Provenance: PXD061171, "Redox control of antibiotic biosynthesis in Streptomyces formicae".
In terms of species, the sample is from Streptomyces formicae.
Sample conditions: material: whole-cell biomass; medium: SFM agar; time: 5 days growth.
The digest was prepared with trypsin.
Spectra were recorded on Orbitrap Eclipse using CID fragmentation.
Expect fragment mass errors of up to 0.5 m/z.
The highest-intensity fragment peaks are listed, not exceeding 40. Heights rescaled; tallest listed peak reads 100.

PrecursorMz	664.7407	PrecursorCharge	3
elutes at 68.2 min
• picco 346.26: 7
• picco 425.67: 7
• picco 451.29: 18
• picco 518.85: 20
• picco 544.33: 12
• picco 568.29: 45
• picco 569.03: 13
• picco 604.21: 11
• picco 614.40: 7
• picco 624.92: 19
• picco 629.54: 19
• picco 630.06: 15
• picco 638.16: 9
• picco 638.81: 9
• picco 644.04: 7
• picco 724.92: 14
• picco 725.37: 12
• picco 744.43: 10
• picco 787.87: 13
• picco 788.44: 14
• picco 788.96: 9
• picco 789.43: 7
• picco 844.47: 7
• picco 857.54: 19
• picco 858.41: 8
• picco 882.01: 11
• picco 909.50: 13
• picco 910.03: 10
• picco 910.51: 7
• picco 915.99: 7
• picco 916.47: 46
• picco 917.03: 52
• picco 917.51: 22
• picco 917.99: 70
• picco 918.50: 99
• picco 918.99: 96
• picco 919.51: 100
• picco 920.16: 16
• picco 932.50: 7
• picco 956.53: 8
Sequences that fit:
* (+304.21)-LK(+304.21)GEVIAEQLQR, 99%
Formula: C76[13C]14H156N20[15N]4O25
Mass error: -1.1 ppm
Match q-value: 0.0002
Species: Streptomyces formicae
Observed mass: 1991.200 Da
Identified fragments:
y4 544.33
y6 744.43
y7 857.54
y8 956.53
y11++ 788.44
b4++ 518.85
b5++ 568.29
b6++ 624.92
b8++ 724.92
b11++ 909.50
y7 iso1 858.41